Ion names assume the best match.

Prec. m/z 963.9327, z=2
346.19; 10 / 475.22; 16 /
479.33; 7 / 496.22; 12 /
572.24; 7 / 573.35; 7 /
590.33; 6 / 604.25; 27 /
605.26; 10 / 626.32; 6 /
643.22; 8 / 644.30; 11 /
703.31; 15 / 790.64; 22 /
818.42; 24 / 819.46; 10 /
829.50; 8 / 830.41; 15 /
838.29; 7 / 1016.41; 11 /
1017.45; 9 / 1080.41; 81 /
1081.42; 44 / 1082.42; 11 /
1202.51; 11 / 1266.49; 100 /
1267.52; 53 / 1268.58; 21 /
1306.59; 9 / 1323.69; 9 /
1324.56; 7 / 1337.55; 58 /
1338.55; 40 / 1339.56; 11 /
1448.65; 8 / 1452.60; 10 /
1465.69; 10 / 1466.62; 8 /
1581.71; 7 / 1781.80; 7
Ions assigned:
346.19 y3 +AQK
475.22 y4 +E
604.25 y5 +E
703.31 y6 +V
818.42 y7 +D
1080.41 y9 +DM[Oxidation]
1266.49 y10 +W
1337.55 y11 +A
1465.69 y12 +Q
790.64 y13^2 +N
590.33 b5
1323.69 b11
1452.60 b12 +E
1581.71 b13 +E
1448.65 y12-NH3
572.24 b5-H2O
643.22 b6-H2O
644.30 b6-NH3
829.50 b7-H2O
830.41 b7-NH3
1306.59 b11-NH3
605.26 y5 isotope
819.46 y7 isotope
1081.42 y9 isotope
1267.52 y10 isotope
1324.56 b11 isotope
1338.55 y11 isotope
1466.62 y12 isotope
Top hit: FSINQAWDM[Oxidation]DVEEAQK
Conf.: confident, 99%
Chemical formula: C83H123N21O30S | Monoisotopic mass: 1925.8465 Da | Precursor error: +2.2 ppm | Share of listed intensity explained: 84% | Backbone bonds with an ion: 10 of 15 | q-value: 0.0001 | Protein match: Enoyl-CoA hydratase (B9G79_09810, A0A1Z3N8T1) | Residues: 217-232 | Organism: Bdellovibrio bacteriovorus | Residues whose order the peaks leave open: F1-I3, D8-M9, A14-K16

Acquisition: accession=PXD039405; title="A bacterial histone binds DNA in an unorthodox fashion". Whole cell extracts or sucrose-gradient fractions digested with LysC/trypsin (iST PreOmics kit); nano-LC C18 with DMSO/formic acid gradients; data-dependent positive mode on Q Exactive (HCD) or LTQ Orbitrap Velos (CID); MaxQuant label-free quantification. The sample: organism: Bdellovibrio bacteriovorus; material: cells; extract: sucrose gradient top fraction (soluble cytosolic proteins); method: LTQ Orbitrap Velos, CID, 120 min stepped gradient. The peptides come from proteins digested with trypsin. How were the ions fragmented? By CID. The fragment scans are low resolution (about ±0.5 m/z).